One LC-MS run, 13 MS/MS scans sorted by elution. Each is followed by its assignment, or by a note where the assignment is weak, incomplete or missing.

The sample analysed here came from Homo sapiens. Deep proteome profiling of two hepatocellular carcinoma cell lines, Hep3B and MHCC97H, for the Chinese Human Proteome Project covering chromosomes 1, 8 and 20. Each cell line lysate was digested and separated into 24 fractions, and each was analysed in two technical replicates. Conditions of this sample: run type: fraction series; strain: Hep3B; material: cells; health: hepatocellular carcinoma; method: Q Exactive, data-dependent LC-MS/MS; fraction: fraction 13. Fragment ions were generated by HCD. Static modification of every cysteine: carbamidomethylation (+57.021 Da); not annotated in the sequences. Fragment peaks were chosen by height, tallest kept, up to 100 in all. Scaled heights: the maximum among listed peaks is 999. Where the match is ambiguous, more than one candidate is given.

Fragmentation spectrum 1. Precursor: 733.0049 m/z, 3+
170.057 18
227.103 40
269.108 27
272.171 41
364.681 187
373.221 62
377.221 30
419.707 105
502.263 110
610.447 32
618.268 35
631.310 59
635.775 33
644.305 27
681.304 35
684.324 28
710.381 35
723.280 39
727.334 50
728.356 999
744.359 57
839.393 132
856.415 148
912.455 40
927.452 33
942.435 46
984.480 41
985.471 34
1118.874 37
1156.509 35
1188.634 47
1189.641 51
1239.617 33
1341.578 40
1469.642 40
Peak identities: y2 +PR = 272.171, y3 +T = 373.221, y4 +E = 502.263, y5 +E = 631.310, y6 +P = 728.356, y6^2+ = 364.681, y7 +Q = 856.415, y8 +A = 927.452, y9 +G = 984.480, y11 +GD = 1156.509, y14^2+ +PAE = 727.334, b7 = 744.359, b9 +PA = 912.455, b13^2+ = 635.775, b14 +A = 1341.578, b15 +Q = 1469.642, y7-17 = 839.393, y7-18^2+ = 419.707, internal-PE = 227.103
Best match: [Acetyl]-VSQGSKDPAEGDGAQPEETPR (confidence 99%)
PTMs: acetylation on the N-terminus
Matched intensity: 80%
Species: Homo sapiens

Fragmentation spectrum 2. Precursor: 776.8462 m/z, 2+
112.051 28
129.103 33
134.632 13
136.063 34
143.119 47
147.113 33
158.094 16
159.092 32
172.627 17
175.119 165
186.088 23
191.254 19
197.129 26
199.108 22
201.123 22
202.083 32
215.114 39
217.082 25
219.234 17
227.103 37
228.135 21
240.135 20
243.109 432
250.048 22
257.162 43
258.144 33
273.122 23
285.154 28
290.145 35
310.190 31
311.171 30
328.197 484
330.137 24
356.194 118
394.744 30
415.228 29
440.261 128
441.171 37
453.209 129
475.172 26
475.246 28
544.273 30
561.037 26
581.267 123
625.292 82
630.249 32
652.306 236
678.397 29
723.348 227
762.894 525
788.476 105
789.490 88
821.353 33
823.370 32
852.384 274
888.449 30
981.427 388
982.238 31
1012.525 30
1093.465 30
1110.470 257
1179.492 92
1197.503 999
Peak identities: y1 +R = 175.119, y2 +D = 290.145, y3 +Y = 453.209, y4 +Q = 581.267, y5 +A = 652.306, y6 +A = 723.348, y7 +E = 852.384, y8 +E = 981.427, y9 +E = 1110.470, y10 +S = 1197.503, b3 +AGG = 186.088, b4 +G = 243.109, b5 +I = 356.194, y2-17 = 273.122, y10-18 = 1179.492, a3 = 158.094, a4 = 215.114, a5 = 328.197, internal-IS = 201.123, internal-SE = 217.082, internal-GGI = 228.135, internal-GIS-18 = 240.135, internal-GIS = 258.144, internal-GGGI = 285.154
Best match: AGGGISEEEAAQYDR (confidence 99%)
PTMs: none
Matched intensity: 69%
Species: Homo sapiens

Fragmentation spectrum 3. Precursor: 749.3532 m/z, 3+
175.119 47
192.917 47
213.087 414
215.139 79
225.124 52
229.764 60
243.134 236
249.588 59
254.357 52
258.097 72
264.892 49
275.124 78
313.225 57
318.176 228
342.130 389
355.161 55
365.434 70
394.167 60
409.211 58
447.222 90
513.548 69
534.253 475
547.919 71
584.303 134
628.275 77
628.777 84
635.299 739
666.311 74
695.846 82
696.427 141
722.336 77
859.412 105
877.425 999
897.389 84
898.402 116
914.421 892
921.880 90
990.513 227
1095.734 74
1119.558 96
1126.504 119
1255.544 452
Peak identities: y3 +GNK = 318.176, y4 +E = 447.222, y5 +S = 534.253, y6 +T = 635.299, y8 +EI = 877.425, y9 +I = 990.513, y10 +E = 1119.558, y12^2+ +PD = 666.311, b3 +KAI = 313.225, b9 = 914.421, b11 +PD = 1126.504, b12 +E = 1255.544, b12^2+ = 628.275, y8-18 = 859.412, b9-17 = 897.389, internal-PD = 213.087, internal-IT = 215.139, internal-IE-18 = 225.124, internal-IE = 243.134, internal-PDE = 342.130, b12^2+ isotope = 628.777
Best match: KAIEDEGGNPDEIEITSEGNK via the M+1 peak (confidence 90%)
PTMs: none
Matched intensity: 79%
Species: Homo sapiens

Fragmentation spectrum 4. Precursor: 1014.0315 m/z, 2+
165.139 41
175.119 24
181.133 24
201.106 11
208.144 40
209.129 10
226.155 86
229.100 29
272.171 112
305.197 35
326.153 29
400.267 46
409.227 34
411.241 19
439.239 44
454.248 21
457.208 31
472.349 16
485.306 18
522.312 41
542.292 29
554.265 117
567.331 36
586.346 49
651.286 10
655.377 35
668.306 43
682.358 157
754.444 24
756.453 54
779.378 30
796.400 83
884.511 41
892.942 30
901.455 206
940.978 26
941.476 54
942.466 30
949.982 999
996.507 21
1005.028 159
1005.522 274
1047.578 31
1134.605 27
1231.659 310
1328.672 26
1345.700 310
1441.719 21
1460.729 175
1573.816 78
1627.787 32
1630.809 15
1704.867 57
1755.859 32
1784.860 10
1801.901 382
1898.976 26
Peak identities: y1 +R = 175.119, y2 +P = 272.171, y3 +K = 400.267, y4 +W = 586.346, y6 +GI = 756.453, y7 +Q = 884.511, y8 +Y = 1047.578, y9 +S = 1134.605, y10 +P = 1231.659, y11 +N = 1345.700, y12 +D = 1460.729, y13 +I = 1573.816, y14 +M = 1704.867, y15 +P = 1801.901, y15^2+ = 901.455, y16^2+ +P = 949.982, b2 +KP = 226.155, b4 +PM = 454.248, b5 +I = 567.331, b6 +D = 682.358, b7 +N = 796.400, b13 = 1441.719, b14 +W = 1627.787, y11-17 = 1328.672, y15-17^2+ = 892.942, y16-18^2+ = 940.978, y16-17^2+ = 941.476, b2-18 = 208.144, b2-17 = 209.129, b3-18 = 305.197, b7-17 = 779.378, parent-18^2+ = 1005.028, parent-17^2+ = 1005.522, internal-PM-28 = 201.106, internal-PM = 229.100, internal-PPM = 326.153, internal-PPMI = 439.239, internal-PMID = 457.208, internal-PPMID = 554.265, internal-PPMIDN = 668.306
Best match: KPPMIDNPSYQGIWKPR (confidence 99%)
PTMs: none
Matched intensity: 91%
Species: Homo sapiens

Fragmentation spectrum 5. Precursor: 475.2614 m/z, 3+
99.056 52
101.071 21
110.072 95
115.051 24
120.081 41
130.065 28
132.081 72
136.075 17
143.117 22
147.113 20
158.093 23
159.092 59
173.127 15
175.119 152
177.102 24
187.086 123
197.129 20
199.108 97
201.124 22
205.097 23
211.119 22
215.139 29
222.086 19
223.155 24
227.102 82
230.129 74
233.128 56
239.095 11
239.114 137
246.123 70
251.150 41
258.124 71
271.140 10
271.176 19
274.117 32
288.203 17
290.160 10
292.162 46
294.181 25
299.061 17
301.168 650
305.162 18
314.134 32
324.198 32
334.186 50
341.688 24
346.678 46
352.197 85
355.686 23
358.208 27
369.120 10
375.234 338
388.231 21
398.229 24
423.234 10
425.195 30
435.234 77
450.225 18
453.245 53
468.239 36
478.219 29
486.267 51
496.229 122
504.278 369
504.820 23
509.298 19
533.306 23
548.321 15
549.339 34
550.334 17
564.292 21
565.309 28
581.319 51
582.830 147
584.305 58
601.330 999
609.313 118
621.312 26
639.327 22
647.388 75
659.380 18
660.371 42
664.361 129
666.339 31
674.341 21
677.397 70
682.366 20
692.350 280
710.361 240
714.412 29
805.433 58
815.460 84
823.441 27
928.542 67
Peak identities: y1 +R = 175.119, y2 +L = 288.203, y3 +S = 375.234, y4 +E = 504.278, y5 +P = 601.330, y5^2+ = 301.168, y6 +I = 714.412, y7 +T = 815.460, y8 +I = 928.542, y9^2+ +H = 533.306, b2 +AW = 258.124, b4 +TH = 496.229, b5 +I = 609.313, b5^2+ = 305.162, b6 +T = 710.361, b6^2+ = 355.686, b7 +I = 823.441, y1-17 = 158.093, y2-17 = 271.176, y3-17 = 358.208, y4-18 = 486.267, y5-17 = 584.305, y5-18^2+ = 292.162, b4-18 = 478.219, b6-18 = 692.350, b6-18^2+ = 346.678, b7-18 = 805.433, a2 = 230.129, a4 = 468.239, a5 = 581.319, a6 = 682.366, internal-SL-28 = 173.127, internal-IT-18 = 197.129, internal-PE-28 = 199.108, internal-SL = 201.124, internal-TH-28 = 211.119, internal-IT = 215.139, internal-HI-28 = 223.155, internal-PE = 227.102, internal-TH = 239.114, internal-HI = 251.150, internal-PES = 314.134, internal-THI-18 = 334.186, internal-THI = 352.197, internal-WTH = 425.195, internal-THIT = 453.245, Imm-H = 110.072, Imm-W = 159.092
Best match: AWTHITIPESLR (confidence 99%)
PTMs: none
Matched intensity: 75%
Species: Homo sapiens

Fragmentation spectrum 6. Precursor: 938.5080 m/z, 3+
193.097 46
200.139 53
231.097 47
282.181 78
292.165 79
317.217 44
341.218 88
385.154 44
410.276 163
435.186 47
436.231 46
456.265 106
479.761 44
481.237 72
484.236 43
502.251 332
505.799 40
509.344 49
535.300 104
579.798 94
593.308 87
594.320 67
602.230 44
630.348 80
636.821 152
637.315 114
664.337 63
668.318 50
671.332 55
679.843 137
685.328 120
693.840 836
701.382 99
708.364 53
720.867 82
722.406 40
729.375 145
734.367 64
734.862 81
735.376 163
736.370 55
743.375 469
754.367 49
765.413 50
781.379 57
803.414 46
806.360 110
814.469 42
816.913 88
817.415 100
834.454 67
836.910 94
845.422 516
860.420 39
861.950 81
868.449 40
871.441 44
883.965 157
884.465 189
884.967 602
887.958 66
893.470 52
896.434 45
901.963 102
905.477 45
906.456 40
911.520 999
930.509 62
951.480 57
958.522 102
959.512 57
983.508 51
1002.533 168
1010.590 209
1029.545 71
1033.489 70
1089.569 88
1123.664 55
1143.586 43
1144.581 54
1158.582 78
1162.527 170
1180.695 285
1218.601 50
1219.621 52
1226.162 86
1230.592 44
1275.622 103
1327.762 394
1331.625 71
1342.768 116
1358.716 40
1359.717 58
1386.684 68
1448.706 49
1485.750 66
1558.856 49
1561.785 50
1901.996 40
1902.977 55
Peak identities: y4 = 502.251, y5 +K = 630.348, y6 +A = 701.382, y7 +L = 814.469, y8 +P = 911.520, y8^2+ = 456.265, y9 +V = 1010.590, y9^2+ = 505.799, y10 +I = 1123.664, y11 +G = 1180.695, y12 +F = 1327.762, b2 +TE = 231.097, b4 +LH = 481.237, b5 +L = 594.320, b6 +N = 708.364, b7 +H = 845.422, b8 +L = 958.522, b8^2+ = 479.761, b9 +A = 1029.545, b10 +E = 1158.582, b10^2+ = 579.798, b11^2+ +N = 636.821, b12 +N = 1386.684, b12^2+ = 693.840, b13 +V = 1485.750, b13^2+ = 743.375, b14^2+ +F = 816.913, b16^2+ +GI = 901.963, b17 +V = 1901.996, b17^2+ = 951.480, y4-18 = 484.236, y16-17^2+ = 883.965, y22-18^2+ = 1226.162, b12-17^2+ = 685.328, b13-18^2+ = 734.367, b13-17^2+ = 734.862, b15-17^2+ = 836.910, a8 = 930.509, internal-AK = 200.139, internal-PLA = 282.181, internal-PLAK = 410.276, internal-NHLA = 436.231, b14^2+ isotope = 817.415, y16-17^2+ isotope = 884.465
Best match: TELHLNHLAENNVFGIVPLAKPEEK via the M+1 peak (confidence 90%)
PTMs: none
Matched intensity: 61%
Species: Homo sapiens

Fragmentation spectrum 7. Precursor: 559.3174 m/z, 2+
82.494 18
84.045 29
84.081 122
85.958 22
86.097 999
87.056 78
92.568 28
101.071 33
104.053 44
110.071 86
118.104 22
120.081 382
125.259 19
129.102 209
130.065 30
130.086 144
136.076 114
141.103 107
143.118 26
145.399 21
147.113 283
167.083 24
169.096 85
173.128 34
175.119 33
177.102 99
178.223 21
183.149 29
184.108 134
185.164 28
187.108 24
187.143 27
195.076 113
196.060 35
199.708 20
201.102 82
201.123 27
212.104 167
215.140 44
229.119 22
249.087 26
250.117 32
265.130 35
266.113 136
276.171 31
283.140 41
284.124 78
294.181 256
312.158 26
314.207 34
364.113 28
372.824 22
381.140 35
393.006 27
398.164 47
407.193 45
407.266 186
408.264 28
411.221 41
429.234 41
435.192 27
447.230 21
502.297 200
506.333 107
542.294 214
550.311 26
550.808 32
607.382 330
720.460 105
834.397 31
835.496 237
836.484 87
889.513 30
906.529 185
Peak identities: y1 +K = 147.113, y2 +F = 294.181, y3 +L = 407.266, y4 +V = 506.333, y5 +T = 607.382, y6 +I = 720.460, y7 +D = 835.496, y8 +A = 906.529, y9^2+ +P = 502.297, b2 +NP = 212.104, b3 +A = 283.140, b4 +D = 398.164, y1-18 = 129.102, y1-17 = 130.086, y2-18 = 276.171, y8-17 = 889.513, b2-17 = 195.076, b3-18 = 265.130, b3-17 = 266.113, b4-17 = 381.140, a1 = 87.056, a2 = 184.108, parent-18^2+ = 550.311, parent-17^2+ = 550.808, internal-PA-28 = 141.103, internal-PA = 169.096, internal-TV-28 = 173.128, internal-IT-28 = 187.143, internal-TV = 201.123, internal-IT = 215.140, internal-DI = 229.119, internal-PAD = 284.124, internal-ITV = 314.207, internal-DITV = 429.234, Imm-K-17 = 84.081, Imm-L/I = 86.097, Imm-F = 120.081
Best match: NPADITVLFK (confidence 99%)
PTMs: none
Matched intensity: 77%
Species: Homo sapiens

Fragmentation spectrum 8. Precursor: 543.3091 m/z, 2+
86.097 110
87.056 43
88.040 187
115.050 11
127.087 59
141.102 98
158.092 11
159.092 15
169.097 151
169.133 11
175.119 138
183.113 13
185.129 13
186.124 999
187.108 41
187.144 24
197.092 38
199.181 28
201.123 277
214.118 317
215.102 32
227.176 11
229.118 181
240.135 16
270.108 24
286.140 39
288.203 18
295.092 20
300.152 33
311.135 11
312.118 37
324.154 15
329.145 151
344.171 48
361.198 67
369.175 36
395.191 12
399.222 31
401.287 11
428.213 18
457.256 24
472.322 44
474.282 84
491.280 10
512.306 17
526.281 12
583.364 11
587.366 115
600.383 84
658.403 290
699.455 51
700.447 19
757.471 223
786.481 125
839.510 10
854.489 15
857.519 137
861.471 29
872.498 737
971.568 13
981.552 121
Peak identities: y1 +R = 175.119, y2 +W = 361.198, y3 +L = 474.282, y4 +L = 587.366, y5 +A = 658.403, y6 +V = 757.471, y7 +D = 872.498, y8 +V = 971.568, b2 +NV = 214.118, b3 +D = 329.145, b4 +V = 428.213, y1-17 = 158.092, y2-17 = 344.171, y3-17 = 457.256, y7-18 = 854.489, b2-17 = 197.092, b3-18 = 311.135, b3-17 = 312.118, a1 = 87.056, a2 = 186.124, internal-AL = 185.129, internal-VD-28 = 187.108, internal-LL-28 = 199.181, internal-VD = 215.102, internal-LL = 227.176, internal-DVA = 286.140, internal-DVAL = 399.222, Imm-L/I = 86.097, Imm-D = 88.040, Imm-W = 159.092
Best match: NVDVALLWR (confidence 99%)
PTMs: none
Matched intensity: 70%
Species: Homo sapiens

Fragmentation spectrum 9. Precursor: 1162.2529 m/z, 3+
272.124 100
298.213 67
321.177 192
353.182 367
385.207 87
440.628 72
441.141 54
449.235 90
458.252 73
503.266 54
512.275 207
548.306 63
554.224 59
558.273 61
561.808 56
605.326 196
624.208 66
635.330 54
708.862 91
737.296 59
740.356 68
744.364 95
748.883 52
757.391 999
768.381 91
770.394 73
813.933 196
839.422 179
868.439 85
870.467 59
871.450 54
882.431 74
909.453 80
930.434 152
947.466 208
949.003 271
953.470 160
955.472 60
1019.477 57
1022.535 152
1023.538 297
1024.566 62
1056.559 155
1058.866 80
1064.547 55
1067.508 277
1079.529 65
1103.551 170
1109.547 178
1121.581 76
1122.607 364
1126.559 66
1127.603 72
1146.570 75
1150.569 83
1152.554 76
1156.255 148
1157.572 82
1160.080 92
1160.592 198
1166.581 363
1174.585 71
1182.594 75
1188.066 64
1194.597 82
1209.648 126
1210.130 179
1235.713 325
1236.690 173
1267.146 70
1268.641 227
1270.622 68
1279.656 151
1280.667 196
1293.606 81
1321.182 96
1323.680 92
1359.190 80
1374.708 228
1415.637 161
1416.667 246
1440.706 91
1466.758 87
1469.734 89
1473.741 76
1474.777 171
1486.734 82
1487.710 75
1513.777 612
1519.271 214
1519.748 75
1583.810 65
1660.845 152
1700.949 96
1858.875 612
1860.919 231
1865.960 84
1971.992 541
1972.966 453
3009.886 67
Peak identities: y3 +SSK = 321.177, y4 +Q = 449.235, y5 +V = 548.306, y6 +G = 605.326, y7 +Y = 768.381, y9 +NA = 953.470, y10 +N = 1067.508, y11 +V = 1166.581, y12 +I = 1279.656, y13^2+ +H = 708.862, y14 +P = 1513.777, y14^2+ = 757.391, y15^2+ +I = 813.933, y16^2+ +D = 871.450, y23^2+ = 1267.146, b7 = 839.422, b9 +LA = 1023.538, b9^2+ = 512.275, b10 +V = 1122.607, b10^2+ = 561.808, b11 +I = 1235.713, b13 +CA = 1466.758, b16 +NYD = 1858.875, b17 +I = 1971.992, b19^2+ +PH = 1103.551, b20^2+ +I = 1160.080, b21^2+ +V = 1209.648, b23^2+ +NN = 1323.680, b24^2+ +A = 1359.190, b25^2+ +Y = 1440.706, y14-17^2+ = 748.883, b9-18^2+ = 503.266, b30-18^2+ = 1660.845, parent-18^3+ = 1156.255, internal-PDRLEE = 740.356, y12 isotope = 1280.667
Best match: VPDRLEELAVICANYDIPHIVNNAYGVQSSK (confidence 99%)
PTMs: only the fixed ones
Matched intensity: 51%
Species: Homo sapiens

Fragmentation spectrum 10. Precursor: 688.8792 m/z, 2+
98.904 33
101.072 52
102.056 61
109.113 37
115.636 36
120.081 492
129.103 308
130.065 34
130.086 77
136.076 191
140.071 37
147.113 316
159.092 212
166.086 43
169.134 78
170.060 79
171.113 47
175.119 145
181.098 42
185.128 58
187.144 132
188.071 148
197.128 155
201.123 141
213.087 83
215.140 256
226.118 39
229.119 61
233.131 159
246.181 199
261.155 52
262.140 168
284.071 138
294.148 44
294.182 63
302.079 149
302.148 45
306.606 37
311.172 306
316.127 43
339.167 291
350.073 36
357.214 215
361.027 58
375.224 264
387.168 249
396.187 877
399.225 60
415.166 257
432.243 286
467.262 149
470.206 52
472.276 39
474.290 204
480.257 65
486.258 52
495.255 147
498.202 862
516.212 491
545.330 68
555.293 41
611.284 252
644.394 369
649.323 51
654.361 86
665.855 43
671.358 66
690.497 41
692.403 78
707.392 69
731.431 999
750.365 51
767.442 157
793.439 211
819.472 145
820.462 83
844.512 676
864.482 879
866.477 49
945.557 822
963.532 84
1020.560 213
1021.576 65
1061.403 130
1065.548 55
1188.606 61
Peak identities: y1 +K = 147.113, y2 +D = 262.140, y3 +L = 375.224, y4 +G = 432.243, y5 +I = 545.330, y6 +F = 692.403, y7 +T = 793.439, y8 +A = 864.482, y9 +V = 963.532, y10 +G = 1020.560, y1-18 = 129.103, y1-17 = 130.086, y3-18 = 357.214, y9-18 = 945.557, b3-18 = 339.167, b4-18 = 396.187, b5-18 = 495.255, a1 = 102.056, internal-IGLD = 399.225, Imm-F = 120.081
Best match: Q[Deamidated]NIGVATFIGLDK (confidence 70%); or QN[Deamidated]IGVATFIGLDK (confidence 15%); or QNIGVATFIGLDK via the M+1 peak (confidence 5%)
Species: Homo sapiens

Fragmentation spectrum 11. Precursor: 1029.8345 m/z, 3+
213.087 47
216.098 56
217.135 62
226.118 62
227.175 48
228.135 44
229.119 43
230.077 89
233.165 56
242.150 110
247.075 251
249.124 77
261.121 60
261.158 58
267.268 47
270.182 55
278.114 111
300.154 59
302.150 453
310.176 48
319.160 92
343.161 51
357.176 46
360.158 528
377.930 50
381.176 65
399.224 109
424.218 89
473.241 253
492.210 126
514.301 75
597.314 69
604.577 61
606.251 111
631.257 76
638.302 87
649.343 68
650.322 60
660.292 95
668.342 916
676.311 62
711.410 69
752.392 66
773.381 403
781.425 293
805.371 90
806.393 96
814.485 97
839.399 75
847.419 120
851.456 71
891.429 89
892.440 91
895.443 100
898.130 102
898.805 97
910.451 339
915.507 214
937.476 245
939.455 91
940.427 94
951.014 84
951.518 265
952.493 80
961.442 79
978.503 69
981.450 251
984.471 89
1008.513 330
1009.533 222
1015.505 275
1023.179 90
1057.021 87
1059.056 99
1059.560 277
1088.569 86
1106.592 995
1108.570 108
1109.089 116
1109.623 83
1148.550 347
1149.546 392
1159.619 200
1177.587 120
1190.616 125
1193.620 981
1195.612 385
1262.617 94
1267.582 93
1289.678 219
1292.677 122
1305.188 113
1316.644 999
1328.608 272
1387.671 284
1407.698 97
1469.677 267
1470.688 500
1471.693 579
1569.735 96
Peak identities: y2 +YK = 310.176, y4 +GG = 424.218, y6 +PF = 668.342, y7 +L = 781.425, y8 +E = 910.451, y9 +V = 1009.533, y10 +P = 1106.592, y11 +S = 1193.620, y11^2+ = 597.314, y12 +V = 1292.677, y13 +N[Deamidated] = 1407.698, b3 +VVA = 270.182, b4 +E = 399.224, b7 +LQA = 711.410, b12 = 1289.678, y10-18 = 1088.569, y16-17^2+ = 891.429, b9-18 = 851.456, internal-GGY = 278.114, internal-VAE = 300.154, internal-PFG = 302.150, internal-NYN[Deamidated]V = 492.210
Best match: VVAELQAGTCFINNYN[Deamidated]VSPVELPFGGYK (confidence 45%); or VVAELQAGTCFINN[Deamidated]YNVSPVELPFGGYK (confidence 20%); or VVAELQAGTCFIN[Deamidated]NYNVSPVELPFGGYK (confidence 15%); or something else (confidence 20%)
The fragments leave the site open.
Species: Homo sapiens

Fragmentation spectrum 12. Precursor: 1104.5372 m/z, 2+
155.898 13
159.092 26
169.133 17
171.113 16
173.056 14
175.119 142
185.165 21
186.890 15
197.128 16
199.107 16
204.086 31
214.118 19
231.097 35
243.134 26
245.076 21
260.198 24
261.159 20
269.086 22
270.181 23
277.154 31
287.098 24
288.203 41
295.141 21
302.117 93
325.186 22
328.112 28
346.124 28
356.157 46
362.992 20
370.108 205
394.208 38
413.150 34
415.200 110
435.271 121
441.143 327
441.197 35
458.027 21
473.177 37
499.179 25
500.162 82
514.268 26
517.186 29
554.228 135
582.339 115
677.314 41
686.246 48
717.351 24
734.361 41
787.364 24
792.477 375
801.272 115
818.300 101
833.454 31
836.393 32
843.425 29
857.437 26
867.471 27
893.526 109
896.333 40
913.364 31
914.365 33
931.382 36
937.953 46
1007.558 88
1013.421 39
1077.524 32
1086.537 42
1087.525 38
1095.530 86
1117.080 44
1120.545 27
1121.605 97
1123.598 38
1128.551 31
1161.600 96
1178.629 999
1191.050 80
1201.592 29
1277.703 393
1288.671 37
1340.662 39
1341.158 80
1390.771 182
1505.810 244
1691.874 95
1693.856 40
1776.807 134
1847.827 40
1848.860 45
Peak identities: y1 +R = 175.119, y2 +I = 288.203, y3 +F = 435.271, y4 +F = 582.339, y6 +PI = 792.477, y7 +T = 893.526, y8 +N = 1007.558, y9 +N = 1121.605, y10 +G = 1178.629, y11 +V = 1277.703, y12 +L = 1390.771, y13 +D = 1505.810, y14 +W = 1691.874, b2 +TE = 231.097, b3 +D = 346.124, b5 +GN = 517.186, b7 +WD = 818.300, b8 +L = 931.382, y10-17 = 1161.600, b3-18 = 328.112, b5-18 = 499.179, b5-17 = 500.162, b6-17 = 686.246, b7-17 = 801.272, b8-18 = 913.364, b8-17 = 914.365, b9-17 = 1013.421, parent-18^2+ = 1095.530, internal-TP-28 = 171.113, internal-DG = 173.056, internal-TP = 199.107, internal-ED = 245.076, internal-IF = 261.159, internal-LVG = 270.181, internal-DGN = 287.098, internal-FF = 295.141, internal-WDL = 415.200, internal-DGNW = 473.177, internal-WDLV = 514.268, Imm-W = 159.092
Best match: TEDGNWDLVGNNTPIFFIR (confidence 99%)
PTMs: none
Matched intensity: 64%
Species: Homo sapiens

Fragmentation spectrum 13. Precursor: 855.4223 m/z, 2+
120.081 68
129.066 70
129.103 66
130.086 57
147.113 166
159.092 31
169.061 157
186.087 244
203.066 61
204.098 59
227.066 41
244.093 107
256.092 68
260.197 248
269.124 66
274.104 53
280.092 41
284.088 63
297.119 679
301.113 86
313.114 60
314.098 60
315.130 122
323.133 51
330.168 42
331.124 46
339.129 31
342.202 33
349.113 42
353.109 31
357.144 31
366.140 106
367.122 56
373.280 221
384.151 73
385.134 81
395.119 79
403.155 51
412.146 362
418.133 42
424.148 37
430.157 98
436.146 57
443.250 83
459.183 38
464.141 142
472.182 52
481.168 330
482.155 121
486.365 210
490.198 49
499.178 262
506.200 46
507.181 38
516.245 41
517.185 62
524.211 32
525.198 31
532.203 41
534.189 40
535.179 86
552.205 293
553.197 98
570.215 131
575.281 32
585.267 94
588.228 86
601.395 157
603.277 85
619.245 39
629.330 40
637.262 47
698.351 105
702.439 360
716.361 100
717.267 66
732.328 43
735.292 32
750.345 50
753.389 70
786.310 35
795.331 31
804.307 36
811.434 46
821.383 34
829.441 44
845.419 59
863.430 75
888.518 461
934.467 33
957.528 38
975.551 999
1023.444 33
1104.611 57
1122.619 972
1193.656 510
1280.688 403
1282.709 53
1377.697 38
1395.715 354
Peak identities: y1 +K = 147.113, y2 +L = 260.197, y3 +L = 373.280, y4 +L = 486.365, y5 +D = 601.395, y6 +T = 702.439, y7 +W = 888.518, y8 +S = 975.551, y9 +F = 1122.619, y10 +A = 1193.656, y11 +S = 1280.688, y12 +D = 1395.715, b3 +EGQ = 315.130, b4 +D = 430.157, b5 +S = 517.185, b6 +A = 588.228, b7 +F = 735.292, y1-18 = 129.103, y1-17 = 130.086, y9-18 = 1104.611, y12-18 = 1377.697, y13-18^2+ = 753.389, b2-18 = 169.061, b3-18 = 297.119, b4-18 = 412.146, b5-18 = 499.178, b6-18 = 570.215, internal-GQ = 186.087, internal-DS = 203.066, internal-QD = 244.093, internal-DSA-18 = 256.092, internal-DSA = 274.104, internal-GQD = 301.113, internal-QDS-18 = 313.114, internal-TDL = 330.168, internal-QDS = 331.124, internal-DLL = 342.202, internal-TDLL = 443.250, internal-WTDL = 516.245, Imm-F = 120.081, Imm-W = 159.092
Best match: EGQDSAFSWTDLLLK (confidence 99%)
PTMs: none
Matched intensity: 69%
Species: Homo sapiens